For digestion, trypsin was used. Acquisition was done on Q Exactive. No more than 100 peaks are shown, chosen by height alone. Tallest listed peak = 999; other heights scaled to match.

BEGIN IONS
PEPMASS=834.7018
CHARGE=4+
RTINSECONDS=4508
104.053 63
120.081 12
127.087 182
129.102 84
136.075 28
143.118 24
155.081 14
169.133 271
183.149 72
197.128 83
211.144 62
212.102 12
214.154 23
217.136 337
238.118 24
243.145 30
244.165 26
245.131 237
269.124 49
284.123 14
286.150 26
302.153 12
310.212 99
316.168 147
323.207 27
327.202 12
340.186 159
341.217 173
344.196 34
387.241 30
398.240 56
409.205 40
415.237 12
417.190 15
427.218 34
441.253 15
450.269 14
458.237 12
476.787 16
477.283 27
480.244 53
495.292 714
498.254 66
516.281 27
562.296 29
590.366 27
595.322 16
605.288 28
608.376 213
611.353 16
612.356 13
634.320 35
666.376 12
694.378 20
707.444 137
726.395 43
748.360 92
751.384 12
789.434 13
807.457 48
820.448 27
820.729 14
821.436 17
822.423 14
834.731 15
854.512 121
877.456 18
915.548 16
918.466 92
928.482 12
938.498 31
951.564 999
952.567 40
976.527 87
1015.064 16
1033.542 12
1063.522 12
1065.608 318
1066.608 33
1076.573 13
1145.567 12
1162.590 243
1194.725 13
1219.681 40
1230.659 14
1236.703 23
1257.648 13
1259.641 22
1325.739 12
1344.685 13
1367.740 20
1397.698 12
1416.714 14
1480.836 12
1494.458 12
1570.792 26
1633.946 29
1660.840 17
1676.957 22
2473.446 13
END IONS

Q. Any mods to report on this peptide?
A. Yes, as follows: carbamylation on K21.

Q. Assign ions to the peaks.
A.
m/z 244.165: y2
m/z 341.217: y3
m/z 398.240: y4
m/z 495.292: y5
m/z 608.376: y6
m/z 707.444: y7
m/z 854.512: y8
m/z 951.564: y9
m/z 1065.608: y10
m/z 1236.703: y11
m/z 1367.740: y12
m/z 1480.836: y13
m/z 1676.957: y15
m/z 245.131: b2
m/z 316.168: b3
m/z 415.237: b4
m/z 877.456: b8
m/z 976.527: b9
m/z 1033.542: b10
m/z 1162.590: b11
m/z 1259.641: b12
m/z 751.384: b14++
m/z 928.482: b18++
m/z 129.102: y1-H2O
m/z 323.207: y3-H2O
m/z 1219.681: y11-NH3
m/z 1145.567: b11-NH3
m/z 1570.792: b15-H2O
m/z 217.136: a2
m/z 387.241: a4
m/z 127.087: internal-PG-CO
m/z 155.081: internal-PG
m/z 169.133: internal-PV-CO
m/z 183.149: internal-PL-CO
m/z 197.128: internal-PV
m/z 211.144: internal-PL
m/z 212.102: internal-NP
m/z 243.145: internal-NK
m/z 284.123: internal-GEP
m/z 286.150: internal-K[Carbamyl]N
m/z 302.153: internal-MAV
m/z 310.212: internal-PVL
m/z 340.186: internal-EPL
m/z 344.196: internal-PFV
m/z 417.190: internal-MK[Carbamyl]N
m/z 427.218: internal-PLES
m/z 441.253: internal-PVLM
m/z 458.237: internal-NPFV
m/z 498.254: internal-PLESA
m/z 611.353: internal-PFVLPG
m/z 612.356: internal-PVLMK[Carbamyl]
m/z 726.395: internal-PVLMK[Carbamyl]N
m/z 104.053: immonium M
m/z 120.081: immonium F
m/z 136.075: immonium Y
m/z 952.567: y9 13C
m/z 1066.608: y10 13C

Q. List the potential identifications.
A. IMAVNKYGVGEPLESAPVLMK[Carbamyl]NPFVLPGPPK
Reliability: 0.90

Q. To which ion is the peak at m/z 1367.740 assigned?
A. m/z 1367.740 is y12: the last 12 residues (MKNPFVLPGPPK), charge 1+.